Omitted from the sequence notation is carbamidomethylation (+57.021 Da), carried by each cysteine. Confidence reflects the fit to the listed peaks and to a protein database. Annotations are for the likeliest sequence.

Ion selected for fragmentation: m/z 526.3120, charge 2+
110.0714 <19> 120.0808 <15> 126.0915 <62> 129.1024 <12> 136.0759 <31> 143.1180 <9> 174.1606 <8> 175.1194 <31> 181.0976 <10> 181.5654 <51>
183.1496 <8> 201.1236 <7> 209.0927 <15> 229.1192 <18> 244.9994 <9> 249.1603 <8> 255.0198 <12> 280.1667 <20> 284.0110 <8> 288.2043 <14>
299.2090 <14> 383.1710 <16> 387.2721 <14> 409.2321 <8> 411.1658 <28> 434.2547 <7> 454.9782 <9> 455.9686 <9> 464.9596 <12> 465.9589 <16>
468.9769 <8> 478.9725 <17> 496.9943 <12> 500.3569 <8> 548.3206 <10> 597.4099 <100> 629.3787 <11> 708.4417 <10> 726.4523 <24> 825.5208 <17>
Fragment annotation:
175.12 y1 +R
288.20 y2 +L
387.27 y3 +V
500.36 y4 +I
597.41 y5 +P
299.21 y5++
726.45 y6 +E
825.52 y7 +V
708.44 y6-H2O
209.09 b2-H2O
Likeliest peptide: EPVEPIVLR
How sure: 99%
Other contenders: n/a
Mods: none | Error: +2.0 ppm | Matched intensity: 34% | Bonds covered: 7 of 8 | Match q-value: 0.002 | Protein match: Protein ZDS1 (ZDS1, P50111) | Position in protein: 633-641 | Observed mass: 1050.609 Da | Residues whose order the peaks leave open: E1-P2

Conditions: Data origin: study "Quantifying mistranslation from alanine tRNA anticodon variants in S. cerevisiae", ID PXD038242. The sample under study is from Saccharomyces cerevisiae. The study measures how much alanine is wrongly incorporated into yeast proteins when cells express one of 57 alanine tRNAs with altered anticodons. Each strain carries a single-copy plasmid with one tRNA variant under doxycycline induction, and the proteome is analysed by LC-MS/MS to detect substitutions of the codon-specified amino acid by alanine. Experimental condition: material: cells; medium: medium lacking leucine and uracil. Protease used: trypsin. For these measurements the instrument was Orbitrap Eclipse and fragmentation was done by HCD.